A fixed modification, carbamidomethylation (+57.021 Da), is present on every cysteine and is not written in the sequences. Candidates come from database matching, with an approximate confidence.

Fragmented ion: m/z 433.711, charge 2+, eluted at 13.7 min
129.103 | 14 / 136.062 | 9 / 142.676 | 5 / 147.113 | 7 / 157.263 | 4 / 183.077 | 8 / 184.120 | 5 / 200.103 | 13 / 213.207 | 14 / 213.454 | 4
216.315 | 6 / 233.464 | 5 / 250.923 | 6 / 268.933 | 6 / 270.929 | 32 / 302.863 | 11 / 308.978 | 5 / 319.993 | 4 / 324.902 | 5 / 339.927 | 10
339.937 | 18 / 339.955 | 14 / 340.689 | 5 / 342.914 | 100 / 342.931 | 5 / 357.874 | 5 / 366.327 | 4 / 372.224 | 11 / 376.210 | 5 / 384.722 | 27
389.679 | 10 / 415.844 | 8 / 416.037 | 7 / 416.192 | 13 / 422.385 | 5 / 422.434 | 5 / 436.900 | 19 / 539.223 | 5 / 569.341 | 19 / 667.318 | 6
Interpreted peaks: 129.103 = y1-H2O, 147.113 = y1, 183.077 = b2-NH3, 200.103 = b2, 372.224 = y3, 384.722 = parent-H3PO4++, 389.679 = y6-NH3++, 539.223 = y4, 569.341 = y5-H3PO4, 667.318 = y5
Best match: AQKS[Phospho]PQK, probability 99%
Chemical formula: C33H60N11O14P; Monoisotopic mass: 865.4059 Da; Intensity explained: 26%; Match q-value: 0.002; Organism: Homo sapiens; Observed mass: 865.407 Da; Order not shown by the fragments: A1-Q2, P5-Q6

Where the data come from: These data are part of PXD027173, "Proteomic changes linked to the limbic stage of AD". In terms of species, the sample is from Homo sapiens. Conditions of this sample: material: brain tissue, entorhinal cortex; clinical group: Alzheimer's disease (Braak stage III-IV); extract: Fe(III)-IMAC phosphopeptide enrichment. Proteins were proteolysed with trypsin. Instrument: Q Exactive HF; fragmentation: HCD.